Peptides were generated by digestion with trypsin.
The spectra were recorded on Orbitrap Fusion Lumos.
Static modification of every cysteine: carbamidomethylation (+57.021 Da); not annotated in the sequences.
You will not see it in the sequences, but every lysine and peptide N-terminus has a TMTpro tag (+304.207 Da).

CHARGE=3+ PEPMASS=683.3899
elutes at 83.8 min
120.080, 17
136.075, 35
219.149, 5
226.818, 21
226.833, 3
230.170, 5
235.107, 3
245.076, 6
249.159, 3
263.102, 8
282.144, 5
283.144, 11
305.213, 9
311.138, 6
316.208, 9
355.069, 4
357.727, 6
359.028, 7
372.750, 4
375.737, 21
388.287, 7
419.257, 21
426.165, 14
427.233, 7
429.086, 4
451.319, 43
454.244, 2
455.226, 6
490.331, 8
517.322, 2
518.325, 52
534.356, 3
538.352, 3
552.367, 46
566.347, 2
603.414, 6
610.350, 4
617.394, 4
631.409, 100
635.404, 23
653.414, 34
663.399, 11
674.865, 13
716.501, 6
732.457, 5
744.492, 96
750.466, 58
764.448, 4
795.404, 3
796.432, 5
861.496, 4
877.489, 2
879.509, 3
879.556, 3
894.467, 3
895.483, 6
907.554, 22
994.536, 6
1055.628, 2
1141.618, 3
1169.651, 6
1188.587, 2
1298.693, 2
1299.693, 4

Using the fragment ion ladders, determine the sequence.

With m/z 683.3899 and charge 3+, the precursor has a neutral mass of 2047.148 Da.

y series read C-terminus first; origin at water plus a proton (19.018):
y1 451.319: +432.301 = K(+304.21)
y2 552.367: +101.048 = T
y3 653.414: +101.047 = T
y4 750.466: +97.052 = P
y5 879.509: +129.043 = E
y6 994.536: +115.027 = D
Step from the last y ion to MH+: 1053.62 = an unresolved gap

The b series is read from the N-terminus and starts from a proton (1.007):
b1 419.257: +418.250 = N with the terminal +304.21
b2 518.325: +99.068 = V
b3 631.409: +113.084 = L/I
b4 744.492: +113.083 = L/I
b5 907.554: +163.062 = Y
b7 1169.651: +262.097 = tentatively D + F, or M + M, order unknown
b8 1298.693: +129.042 = E

b 907.554 plus y 994.536 differs from the neutral mass plus two protons by 147.07 = F

Match = NVLIYFDEPTTK, mass (calc.) = 2047.149 Da. These steps cannot tell L from I.

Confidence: 0.99
Explained peaks: {"120.080": "immonium F", "136.075": "immonium Y", "235.107": "internal FD-CO", "245.076": "internal DE", "263.102": "internal FD", "283.144": "internal YF-CO", "305.213": "cleaved tag", "311.138": "internal YF", "375.737": "y4++", "419.257": "b1", "426.165": "internal YFD", "451.319": "y1", "490.331": "a2", "518.325": "b2", "534.356": "y2-H2O", "552.367": "y2", "603.414": "a3", "631.409": "b3", "635.404": "y3-H2O", "653.414": "y3", "716.501": "a4", "732.457": "y4-H2O", "744.492": "b4", "750.466": "y4", "861.496": "y5-H2O", "879.509": "y5", "879.556": "a5", "907.554": "b5", "994.536": "y6", "1169.651": "b7", "1298.693": "b8", "1299.693": "b8 isotope"}